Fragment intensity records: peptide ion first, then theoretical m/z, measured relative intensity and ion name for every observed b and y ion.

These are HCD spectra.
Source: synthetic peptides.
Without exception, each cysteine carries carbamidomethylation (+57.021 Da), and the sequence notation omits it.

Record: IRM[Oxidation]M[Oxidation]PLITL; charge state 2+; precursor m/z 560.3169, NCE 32
- 132.10 | 21% = y1
- 233.15 | 100% = y2
- 270.19 | 3% = b2
- 282.64 | 59% = b4++
- 331.16 | 40% = b5++
- 346.23 | 3% = y3
- 387.70 | 34% = b6++
- 417.23 | 8% = b3
- 444.25 | 8% = b7++
- 494.77 | 15% = b8++
- 556.37 | 1% = y5
- 564.26 | 61% = b4
- 661.32 | 5% = b5
- 774.40 | 57% = b6
- 887.48 | 57% = b7
- 988.53 | 8% = b8
- 1006.54 | 1% = y8

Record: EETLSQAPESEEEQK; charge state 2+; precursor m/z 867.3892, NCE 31
- 147.11 | 5% = y1
- 259.09 | 12% = b2
- 275.17 | 5% = y2
- 360.14 | 18% = b3
- 404.21 | 4% = y3
- 533.26 | 8% = y4
- 749.33 | 13% = y6
- 759.35 | 9% = b7
- 878.37 | 5% = y7
- 975.43 | 100% = y8
- 1046.46 | 42% = y9
- 1174.52 | 12% = y10
- 1261.55 | 39% = y11
- 1374.64 | 5% = y12

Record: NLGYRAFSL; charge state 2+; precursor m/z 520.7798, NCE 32
- 132.10 | 8% = y1
- 219.13 | 9% = y2
- 228.13 | 10% = b2
- 285.16 | 1% = b3
- 448.22 | 1% = b4
- 593.34 | 3% = y5
- 604.32 | 2% = b5
- 675.36 | 2% = b6
- 756.40 | 9% = y6
- 813.43 | 100% = y7
- 822.43 | 6% = b7
- 909.46 | 4% = b8
- 926.51 | 4% = y8

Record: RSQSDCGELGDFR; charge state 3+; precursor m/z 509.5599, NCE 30
- 175.12 | 9% = y1
- 186.60 | 1% = b3++
- 244.14 | 4% = b2
- 287.63 | 4% = b5++
- 304.16 | 9% = y5++
- 322.19 | 53% = y2
- 367.65 | 1% = b6++
- 372.20 | 14% = b3
- 396.16 | 3% = b7++
- 437.21 | 11% = y3
- 459.23 | 12% = b4
- 460.68 | 1% = b8++
- 477.21 | 3% = y8++
- 494.24 | 100% = y4
- 574.26 | 43% = b5
- 607.32 | 70% = y5
- 734.29 | 24% = b6
- 736.36 | 10% = y6
- 791.31 | 30% = b7
- 793.38 | 25% = y7
- 920.35 | 62% = b8
- 953.41 | 3% = y8

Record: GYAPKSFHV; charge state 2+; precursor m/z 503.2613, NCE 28
- 118.09 | 2% = y1
- 221.09 | 89% = b2
- 255.15 | 18% = y2
- 292.13 | 27% = b3
- 309.17 | 2% = y5++
- 357.70 | 75% = y6++
- 393.22 | 56% = y7++
- 402.21 | 4% = y3
- 444.72 | 25% = b8++
- 474.75 | 5% = y8++
- 489.25 | 14% = y4
- 604.31 | 2% = b6
- 617.34 | 15% = y5
- 714.39 | 100% = y6
- 751.38 | 16% = b7
- 785.43 | 33% = y7
- 888.44 | 5% = b8

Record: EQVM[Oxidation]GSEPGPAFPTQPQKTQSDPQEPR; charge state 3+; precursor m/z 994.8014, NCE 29
- 175.12 | 3% = y1
- 258.11 | 26% = b2
- 272.17 | 23% = y2
- 357.18 | 13% = b3
- 504.21 | 5% = b4
- 561.23 | 3% = b5
- 626.33 | 100% = y5
- 648.27 | 4% = b6
- 705.85 | 20% = y12++
- 777.31 | 7% = b7
- 828.38 | 6% = y7
- 868.93 | 35% = y15++
- 942.47 | 13% = y16++
- 956.44 | 5% = y8
- 963.46 | 5% = b18++
- 1026.51 | 15% = y18++
- 1055.02 | 8% = y19++
- 1057.49 | 11% = y9
- 1103.55 | 96% = y20++
- 1168.07 | 4% = y21++
- 1185.59 | 5% = y10
- 1211.59 | 3% = y22++
- 1227.57 | 4% = b23++
- 1313.61 | 6% = y24++
- 1313.64 | 6% = y11
- 1410.70 | 17% = y12
- 1736.86 | 9% = y15

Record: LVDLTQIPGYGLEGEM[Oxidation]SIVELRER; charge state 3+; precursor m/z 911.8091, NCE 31
- 175.12 | 7% = y1
- 213.16 | 12% = b2
- 304.16 | 2% = y2
- 328.19 | 37% = b3
- 441.27 | 4% = b4
- 460.26 | 3% = y3
- 542.32 | 5% = b5
- 573.35 | 6% = y4
- 574.81 | 1% = y9++
- 667.84 | 3% = y11++
- 670.38 | 7% = b6
- 702.39 | 1% = y5
- 732.36 | 1% = y12++
- 783.46 | 4% = b7
- 801.46 | 1% = y6
- 817.41 | 4% = y14++
- 898.95 | 3% = y15++
- 927.46 | 5% = y16++
- 975.98 | 100% = y17++
- 1032.53 | 18% = y18++
- 1096.55 | 8% = y19++
- 1147.08 | 14% = y20++
- 1203.62 | 2% = y21++
- 1261.13 | 9% = y22++
- 1334.67 | 1% = y11